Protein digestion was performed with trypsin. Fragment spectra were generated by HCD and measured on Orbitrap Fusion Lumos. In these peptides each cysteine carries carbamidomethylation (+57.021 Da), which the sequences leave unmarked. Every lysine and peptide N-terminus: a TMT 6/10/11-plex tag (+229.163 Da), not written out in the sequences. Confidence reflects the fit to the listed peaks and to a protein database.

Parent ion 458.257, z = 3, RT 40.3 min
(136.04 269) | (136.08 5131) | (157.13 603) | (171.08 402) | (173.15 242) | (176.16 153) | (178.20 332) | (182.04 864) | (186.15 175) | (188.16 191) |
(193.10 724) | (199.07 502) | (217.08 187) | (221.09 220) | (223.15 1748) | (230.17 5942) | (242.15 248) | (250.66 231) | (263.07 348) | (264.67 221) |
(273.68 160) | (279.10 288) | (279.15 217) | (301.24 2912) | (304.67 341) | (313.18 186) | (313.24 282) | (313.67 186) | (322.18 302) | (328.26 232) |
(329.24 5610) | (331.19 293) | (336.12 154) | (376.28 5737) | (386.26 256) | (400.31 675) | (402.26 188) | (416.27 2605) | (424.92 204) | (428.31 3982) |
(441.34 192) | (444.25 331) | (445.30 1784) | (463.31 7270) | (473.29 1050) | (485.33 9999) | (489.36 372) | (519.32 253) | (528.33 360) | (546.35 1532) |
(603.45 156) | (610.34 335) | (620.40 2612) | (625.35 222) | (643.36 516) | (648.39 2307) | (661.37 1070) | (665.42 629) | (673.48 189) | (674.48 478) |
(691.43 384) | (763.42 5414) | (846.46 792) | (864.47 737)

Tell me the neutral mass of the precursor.
Mass (neutral) 1371.749 Da, computed as (m/z − 1.00728) × 3.

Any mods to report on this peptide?
Yes: oxidation on M6.

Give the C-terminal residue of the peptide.
Residue: lysine (K).

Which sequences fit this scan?
VVGYDM[Oxidation]SK
Estimated probability: 99%
Other contenders: none

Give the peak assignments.
485.33  b3
463.31  y2
230.17  intact tag
376.28  y1
329.24  b1
763.42  b5
136.08  Imm-Y
428.31  b2
301.24  a1
620.40  a4
648.39  b4
445.30  y2-H2O
223.15  y2-H2O^2
546.35  y3-CH4SO
661.37  y4-CH4SO
846.46  b6-CH4SO
193.10  int. GY-CO
400.31  a2
263.07  int. DM[Oxidation]
610.34  y3
279.10  int. YD
221.09  int. GY
336.12  int. GYD